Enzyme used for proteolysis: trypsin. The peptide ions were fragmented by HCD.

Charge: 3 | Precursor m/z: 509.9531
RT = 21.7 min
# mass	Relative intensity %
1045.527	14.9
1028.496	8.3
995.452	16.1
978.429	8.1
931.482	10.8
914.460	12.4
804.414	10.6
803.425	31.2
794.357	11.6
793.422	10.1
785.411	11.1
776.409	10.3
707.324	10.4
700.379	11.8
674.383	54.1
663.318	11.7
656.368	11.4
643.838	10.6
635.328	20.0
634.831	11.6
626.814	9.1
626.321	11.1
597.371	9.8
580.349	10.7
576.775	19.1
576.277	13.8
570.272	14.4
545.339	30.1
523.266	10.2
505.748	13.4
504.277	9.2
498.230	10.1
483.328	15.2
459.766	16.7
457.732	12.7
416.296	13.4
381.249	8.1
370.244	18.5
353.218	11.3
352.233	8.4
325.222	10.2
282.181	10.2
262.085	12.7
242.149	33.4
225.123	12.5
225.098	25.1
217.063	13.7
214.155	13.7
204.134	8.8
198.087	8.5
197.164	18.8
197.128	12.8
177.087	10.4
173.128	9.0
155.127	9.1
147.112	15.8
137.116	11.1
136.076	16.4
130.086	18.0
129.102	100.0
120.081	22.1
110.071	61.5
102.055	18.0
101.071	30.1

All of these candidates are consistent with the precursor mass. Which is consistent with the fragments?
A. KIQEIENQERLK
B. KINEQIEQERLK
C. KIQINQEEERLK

Answer: C
Compare the matched b and y ions: 7 for A, 6 for B and 14 for C.

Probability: 0.99
Fragment assignments:
147.112,y(1)
416.296,y(3)
545.339,y(4)
674.383,y(5)
803.425,y(6)
931.482,y(7)
1045.527,y(8)
523.266,y(8)++
643.838,y(10)++
700.379,y(11)++
370.244,b(3)
483.328,b(4)
597.371,b(5)
634.831,b(10)++
129.102,y(1)-H2O
130.086,y(1)-NH3
656.368,y(5)-H2O
785.411,y(6)-H2O
914.460,y(7)-NH3
457.732,y(7)-NH3++
1028.496,y(8)-NH3
635.328,y(10)-NH3++
352.233,b(3)-H2O
353.218,b(3)-NH3
580.349,b(5)-NH3
626.321,b(10)-NH3++
504.277,parent-NH3+++
101.071,immonium Q
102.055,immonium E